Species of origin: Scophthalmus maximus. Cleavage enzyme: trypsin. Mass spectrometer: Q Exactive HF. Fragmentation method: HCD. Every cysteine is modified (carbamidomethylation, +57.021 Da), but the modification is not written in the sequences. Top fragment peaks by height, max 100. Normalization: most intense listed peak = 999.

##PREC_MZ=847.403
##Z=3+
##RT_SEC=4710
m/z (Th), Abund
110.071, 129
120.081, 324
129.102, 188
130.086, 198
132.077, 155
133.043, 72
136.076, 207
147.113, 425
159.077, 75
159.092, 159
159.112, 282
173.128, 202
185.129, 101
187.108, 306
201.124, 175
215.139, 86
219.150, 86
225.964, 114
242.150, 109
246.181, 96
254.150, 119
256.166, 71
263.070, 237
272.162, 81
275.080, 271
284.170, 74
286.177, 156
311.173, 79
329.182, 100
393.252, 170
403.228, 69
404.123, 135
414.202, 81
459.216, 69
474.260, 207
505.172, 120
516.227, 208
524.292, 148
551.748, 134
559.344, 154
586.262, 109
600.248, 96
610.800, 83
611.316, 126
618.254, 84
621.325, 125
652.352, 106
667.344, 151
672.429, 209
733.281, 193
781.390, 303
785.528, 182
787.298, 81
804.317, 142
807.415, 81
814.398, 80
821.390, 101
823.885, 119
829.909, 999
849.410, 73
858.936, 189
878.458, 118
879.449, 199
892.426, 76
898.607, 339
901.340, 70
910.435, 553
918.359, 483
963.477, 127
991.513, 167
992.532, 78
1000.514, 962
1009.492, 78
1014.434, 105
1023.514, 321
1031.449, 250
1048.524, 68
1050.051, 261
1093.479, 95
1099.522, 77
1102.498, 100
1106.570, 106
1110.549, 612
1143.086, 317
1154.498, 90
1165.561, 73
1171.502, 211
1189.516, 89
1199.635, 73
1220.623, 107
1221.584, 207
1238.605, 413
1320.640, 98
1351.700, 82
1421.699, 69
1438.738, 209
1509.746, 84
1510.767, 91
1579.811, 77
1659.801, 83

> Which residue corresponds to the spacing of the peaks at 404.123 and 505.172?
The spacing of 101.049 matches threonine (T), whose residue mass is 101.048.

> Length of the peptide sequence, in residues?
A total of 22 residues.

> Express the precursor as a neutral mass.
Take the m/z, subtract 1.00728, multiply what remains by 3, and you get 2539.187 Da.

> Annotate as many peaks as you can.
y1 147.113, y2 246.181, y3 393.252, y4 524.292, y5 652.352, y6 781.390, y7 910.435, y8 1023.514, y9 1110.549, y10 1238.605, y11 1351.700, y12 1438.738, y13 1509.746, b2 275.080, b3 404.123, b4 505.172, b5 618.254, b6 733.281, b7 804.317, b8 918.359, b9 1031.449, b10 1102.498, b11 1189.516, y1-H2O 129.102, y1-NH3 130.086, y7-H2O 892.426, y10-NH3 1221.584, y10-H2O++ 610.800, y11-H2O++ 667.344, y12-NH3 1421.699, b5-H2O 600.248, b7-NH3 787.298, b8-NH3 901.340, b9-NH3 1014.434, b11-H2O 1171.502, int. AS 159.077, int. SI-CO 173.128, int. LA 185.129, int. SI 201.124, int. TL 215.139, int. IQ 242.150, int. LAS-H2O 254.150, int. LAS 272.162, int. SIQ-H2O 311.173, int. SIQ 329.182, imm F 120.081, imm C(cam) 133.043

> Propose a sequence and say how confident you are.
NCETLDANLASIQSIEEQMFVK, very strong, 99%